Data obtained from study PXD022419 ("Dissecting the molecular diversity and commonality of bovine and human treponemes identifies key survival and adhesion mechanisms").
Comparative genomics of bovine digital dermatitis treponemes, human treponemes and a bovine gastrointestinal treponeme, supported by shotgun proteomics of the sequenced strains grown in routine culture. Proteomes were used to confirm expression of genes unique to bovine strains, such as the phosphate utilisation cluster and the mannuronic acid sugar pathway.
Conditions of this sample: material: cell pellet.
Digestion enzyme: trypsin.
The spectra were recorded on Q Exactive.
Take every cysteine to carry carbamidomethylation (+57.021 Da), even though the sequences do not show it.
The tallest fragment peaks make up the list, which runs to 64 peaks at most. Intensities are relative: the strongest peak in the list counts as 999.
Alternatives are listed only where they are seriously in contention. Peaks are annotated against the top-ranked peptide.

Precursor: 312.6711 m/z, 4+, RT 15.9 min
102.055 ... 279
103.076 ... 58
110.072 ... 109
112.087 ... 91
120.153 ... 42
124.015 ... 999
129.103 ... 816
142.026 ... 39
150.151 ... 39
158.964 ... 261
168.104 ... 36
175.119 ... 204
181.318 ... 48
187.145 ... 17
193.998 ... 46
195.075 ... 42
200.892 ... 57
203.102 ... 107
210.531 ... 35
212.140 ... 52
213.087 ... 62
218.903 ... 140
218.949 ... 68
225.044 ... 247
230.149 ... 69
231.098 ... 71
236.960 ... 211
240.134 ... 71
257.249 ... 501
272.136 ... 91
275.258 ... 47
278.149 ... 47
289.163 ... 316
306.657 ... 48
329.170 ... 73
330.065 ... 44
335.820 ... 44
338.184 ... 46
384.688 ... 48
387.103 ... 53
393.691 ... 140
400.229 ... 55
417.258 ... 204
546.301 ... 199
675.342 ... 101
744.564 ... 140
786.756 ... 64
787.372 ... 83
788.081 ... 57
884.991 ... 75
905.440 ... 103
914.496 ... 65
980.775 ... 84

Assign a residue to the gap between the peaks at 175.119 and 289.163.
A residue mass of 114.043, that of asparagine (N), matches the observed gap of 114.044.

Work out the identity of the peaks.
102.06 (imm. E) | 112.09 (imm. R-NH3) | 175.12 (y1+) | 212.14 (b2-H2O+) | 230.15 (b2+) | 272.14 (y2-NH3+) | 289.16 (y2+) | 329.17 (y5-H2O++) | 393.69 (y6-H2O++) | 400.23 (y3-NH3+) | 417.26 (y3+) | 546.30 (y4+) | 675.34 (y5+) | 787.37 (y6-NH3+) | 905.44 (y7+)

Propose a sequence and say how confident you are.
TKLTEEEKNR (near certain, 98%)

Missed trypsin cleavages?
The peptide has 2, after K2 and K8.

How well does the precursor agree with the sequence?
The error is +2.9 ppm relative to the theoretical m/z of 312.6702.